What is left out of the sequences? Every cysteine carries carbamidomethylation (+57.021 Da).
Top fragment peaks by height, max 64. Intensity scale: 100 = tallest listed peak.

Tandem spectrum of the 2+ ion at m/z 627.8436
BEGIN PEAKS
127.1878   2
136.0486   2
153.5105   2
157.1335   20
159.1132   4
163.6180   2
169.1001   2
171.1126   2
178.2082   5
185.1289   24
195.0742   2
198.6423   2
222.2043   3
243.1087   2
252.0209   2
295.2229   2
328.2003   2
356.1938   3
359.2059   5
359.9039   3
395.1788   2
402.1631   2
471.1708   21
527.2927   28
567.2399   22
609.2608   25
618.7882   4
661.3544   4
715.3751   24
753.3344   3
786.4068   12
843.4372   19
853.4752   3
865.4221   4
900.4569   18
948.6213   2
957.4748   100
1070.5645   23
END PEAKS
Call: ALLGGGASTPAPSR
Confidence: 99%
Formula: C53H91N17O18; Monoisotopic mass: 1253.6728 Da; Precursor error: -0.1 ppm; Share of listed intensity explained: 68%; Backbone bonds with an ion: 8 of 13; Source protein: Uncharacterized protein LOC113504141 (LOC113504141, A0A7E5WN33); Residues: 329-342; Species: Trichoplusia ni; Measured neutral mass: 1253.673 Da; Order taken from the database: A1-L2, S8-T9, P10-A11, P12-R14
Peak labels: 359.2059 y3; 527.2927 y5; 715.3751 y7; 786.4068 y8; 843.4372 y9; 900.4569 y10; 957.4748 y11; 1070.5645 y12; 185.1289 b2; 157.1335 a2; 171.1126 LG internal; 243.1087 GGGA internal

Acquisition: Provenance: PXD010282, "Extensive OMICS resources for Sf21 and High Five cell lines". The study covers Spodoptera frugiperda and Trichoplusia ni. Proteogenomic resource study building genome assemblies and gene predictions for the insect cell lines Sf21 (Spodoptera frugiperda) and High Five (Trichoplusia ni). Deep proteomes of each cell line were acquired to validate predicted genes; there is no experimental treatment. Sample conditions: strain: High Five; material: cells; extract: tryptic peptides, high pH reversed-phase prefractionated; method: MaxQuant Andromeda peak list, HCD FTMS. Digestion of the proteins employed trypsin. Multiply charged fragments may be listed at their singly charged m/z, since the data were charge-deconvoluted.